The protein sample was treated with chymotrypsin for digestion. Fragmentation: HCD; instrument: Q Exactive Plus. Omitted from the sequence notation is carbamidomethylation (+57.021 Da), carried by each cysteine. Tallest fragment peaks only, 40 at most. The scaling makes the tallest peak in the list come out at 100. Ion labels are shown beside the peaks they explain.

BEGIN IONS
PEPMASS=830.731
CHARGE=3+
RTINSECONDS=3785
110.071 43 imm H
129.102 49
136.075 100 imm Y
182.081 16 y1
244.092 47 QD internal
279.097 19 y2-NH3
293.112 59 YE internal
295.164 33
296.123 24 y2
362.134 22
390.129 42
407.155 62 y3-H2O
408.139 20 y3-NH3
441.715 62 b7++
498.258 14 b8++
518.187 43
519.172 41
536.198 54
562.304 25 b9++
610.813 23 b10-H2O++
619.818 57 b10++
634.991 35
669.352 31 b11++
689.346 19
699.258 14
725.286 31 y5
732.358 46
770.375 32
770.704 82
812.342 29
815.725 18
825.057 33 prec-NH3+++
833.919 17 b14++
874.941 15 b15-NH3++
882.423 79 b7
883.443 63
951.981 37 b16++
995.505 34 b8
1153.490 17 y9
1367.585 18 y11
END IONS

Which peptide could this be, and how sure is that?
1) IRTHMQDLKDVTNNVHYENY (very strong, 99%)

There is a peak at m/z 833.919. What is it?
mz=833.919; ion=b14++; description=the first 14 residues (IRTHMQDLKDVTNN), charge 2+

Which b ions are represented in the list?
b7, b8, b9, b10, b11, b14 and b16.